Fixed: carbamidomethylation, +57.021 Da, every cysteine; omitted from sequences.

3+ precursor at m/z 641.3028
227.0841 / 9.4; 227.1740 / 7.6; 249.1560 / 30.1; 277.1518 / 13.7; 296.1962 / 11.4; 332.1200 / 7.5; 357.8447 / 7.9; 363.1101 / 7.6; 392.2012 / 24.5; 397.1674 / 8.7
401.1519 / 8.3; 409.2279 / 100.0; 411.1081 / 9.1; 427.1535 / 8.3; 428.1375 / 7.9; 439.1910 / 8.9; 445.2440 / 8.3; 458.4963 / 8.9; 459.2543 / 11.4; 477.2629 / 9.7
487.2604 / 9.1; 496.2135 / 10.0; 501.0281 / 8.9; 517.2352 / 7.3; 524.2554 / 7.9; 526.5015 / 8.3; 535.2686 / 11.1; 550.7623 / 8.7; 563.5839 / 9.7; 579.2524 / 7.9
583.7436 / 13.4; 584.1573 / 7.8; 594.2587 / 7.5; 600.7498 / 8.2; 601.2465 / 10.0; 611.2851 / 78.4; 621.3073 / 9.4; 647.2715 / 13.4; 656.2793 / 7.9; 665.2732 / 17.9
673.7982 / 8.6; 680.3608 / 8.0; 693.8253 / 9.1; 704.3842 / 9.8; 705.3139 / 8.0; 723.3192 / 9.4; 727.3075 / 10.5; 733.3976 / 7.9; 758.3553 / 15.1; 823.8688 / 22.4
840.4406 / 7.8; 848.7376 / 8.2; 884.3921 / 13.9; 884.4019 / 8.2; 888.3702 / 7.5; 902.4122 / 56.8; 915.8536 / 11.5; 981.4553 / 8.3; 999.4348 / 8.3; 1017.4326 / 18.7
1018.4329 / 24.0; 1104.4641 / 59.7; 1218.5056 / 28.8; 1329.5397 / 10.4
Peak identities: 409.2279 (y3+) | 524.2554 (y4+) | 611.2851 (y5+) | 758.3553 (y6+) | 902.4122 (y8+) | 1017.4326 (y9+) | 1104.4641 (y10+) | 1218.5056 (y11+) | 723.3192 (y13++) | 277.1518 (b2+) | 477.2629 (b4+) | 704.3842 (b6+) | 392.2012 (y3-NH3+) | 594.2587 (y5-NH3+) | 884.4019 (y8-H2O+) | 999.4348 (y9-H2O+) | 600.7498 (y11-H2O++) | 601.2465 (y11-NH3++) | 1329.5397 (y12-NH3+) | 665.2732 (y12-NH3++) | 459.2543 (b4-H2O+) | 249.1560 (a2+) | 227.1740 (LL internal) | 1018.4329 (y9+ isotope)
Candidate: YLLSVQNSDGSFSDPHR [confident]
PTMs: none
Precursor error: -5.2 ppm
Matched intensity: 60%
Bonds covered: 10 of 16
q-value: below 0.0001
From protein: Complement C4B (Chido/Rodgers blood group) (c4b, A0A8D0CMF4)
Residues: 1103-1119
Order not shown by the fragments: Y1-L2, L3-S4, V5-Q6, G10-S11, P15-R17

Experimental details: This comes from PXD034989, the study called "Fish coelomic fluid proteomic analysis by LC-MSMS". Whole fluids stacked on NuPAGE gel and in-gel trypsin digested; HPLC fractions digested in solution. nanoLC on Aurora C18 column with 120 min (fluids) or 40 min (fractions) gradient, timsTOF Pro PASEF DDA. The peptides come from proteins digested with trypsin. Which instrument? timsTOF Pro.